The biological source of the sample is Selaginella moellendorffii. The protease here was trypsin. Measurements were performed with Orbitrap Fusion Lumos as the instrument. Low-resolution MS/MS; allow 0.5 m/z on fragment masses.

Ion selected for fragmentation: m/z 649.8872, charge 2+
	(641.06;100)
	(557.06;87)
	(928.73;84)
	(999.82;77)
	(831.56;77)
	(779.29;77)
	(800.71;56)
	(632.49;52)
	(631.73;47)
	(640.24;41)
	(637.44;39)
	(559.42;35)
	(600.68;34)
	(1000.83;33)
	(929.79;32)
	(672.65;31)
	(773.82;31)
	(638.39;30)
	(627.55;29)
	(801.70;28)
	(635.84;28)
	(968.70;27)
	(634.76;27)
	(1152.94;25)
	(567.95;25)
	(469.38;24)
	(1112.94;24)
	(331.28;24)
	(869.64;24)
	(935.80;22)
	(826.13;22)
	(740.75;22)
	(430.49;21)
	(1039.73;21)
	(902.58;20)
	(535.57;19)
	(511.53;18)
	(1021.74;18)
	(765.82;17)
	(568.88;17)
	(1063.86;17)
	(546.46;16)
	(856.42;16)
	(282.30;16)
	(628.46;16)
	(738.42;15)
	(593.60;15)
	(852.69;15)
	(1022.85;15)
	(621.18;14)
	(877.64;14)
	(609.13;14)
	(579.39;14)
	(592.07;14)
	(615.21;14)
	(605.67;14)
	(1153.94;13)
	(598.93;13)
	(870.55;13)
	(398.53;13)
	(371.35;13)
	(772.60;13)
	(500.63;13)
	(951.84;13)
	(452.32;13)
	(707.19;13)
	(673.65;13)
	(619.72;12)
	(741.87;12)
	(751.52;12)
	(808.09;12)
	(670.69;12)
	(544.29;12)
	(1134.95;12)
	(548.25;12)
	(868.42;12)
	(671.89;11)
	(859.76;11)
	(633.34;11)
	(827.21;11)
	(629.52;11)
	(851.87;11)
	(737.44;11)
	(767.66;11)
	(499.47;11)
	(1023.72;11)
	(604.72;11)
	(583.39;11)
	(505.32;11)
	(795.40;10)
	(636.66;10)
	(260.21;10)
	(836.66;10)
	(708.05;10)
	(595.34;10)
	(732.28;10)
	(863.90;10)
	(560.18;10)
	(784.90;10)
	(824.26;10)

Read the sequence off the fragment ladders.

The precursor m/z of 649.8872 at charge 2+ translates to a neutral mass of 1297.760 Da.

For the y series, read from the C-terminus and start from water plus a proton (19.018):
y? 331.28: +312.26 = perhaps R + R
y? 430.49: +99.21 = V
y? 559.42: +128.93 = E
y? 672.65: +113.23 = L/I
y? 800.71: +128.06 = K/Q
y? 928.73: +128.02 = K/Q
y? 999.82: +71.09 = A
y? 1112.94: +113.12 = L/I
Last y ion to MH+: 185.83 = a gap that fits W, or A + D, or E + G, or S + V (order open)

From the N-terminus, the b series, with one proton (1.007) as its origin:
b? 371.35: +370.34 = residues left unassigned
b? 499.47: +128.12 = K/Q
b? 627.55: +128.08 = K/Q
b? 869.64: +242.09 = a gap that fits E + L/I, or K/Q + N (order open)
b? 968.70: +99.06 = V
b? 1039.73: +71.03 = A
b? 1152.94: +113.21 = L/I
Spacing between the final b ion and MH+ minus water: 127.82 = K/Q

Partial sequence: {185.83}LA(K/Q)(K/Q)LEVAL(K/Q). L = Leu or Ile.

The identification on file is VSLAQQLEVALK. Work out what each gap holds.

VS accounts for the 185.83 gap (calc. 186.100).
Calculated mass 1297.761 Da; observed 1297.760 Da.

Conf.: confident, 99%
Fragment assignments:
- precursor-H2O(2+), 641.06
- y(10)(2+), 557.06
- y(8), 928.73
- y(9), 999.82
- y(7), 800.71
- y(5), 559.42
- y(11)(2+), 600.68
- y(9) M+1, 1000.83
- y(8) M+1, 929.79
- y(6), 672.65
- b(6), 627.55
- y(7) M+1, 801.70
- b(9), 968.70
- b(11), 1152.94
- y(10), 1112.94
- y(3), 331.28
- b(8), 869.64
- y(4), 430.49
- b(10), 1039.73
- b(10)-H2O, 1021.74
- b(3)-H2O, 282.30
- b(10)-H2O M+1, 1022.85
- b(11) M+1, 1153.94
- b(8) M+1, 870.55
- b(4), 371.35
- y(9)(2+), 500.63
- y(6) M+1, 673.65
- b(5), 499.47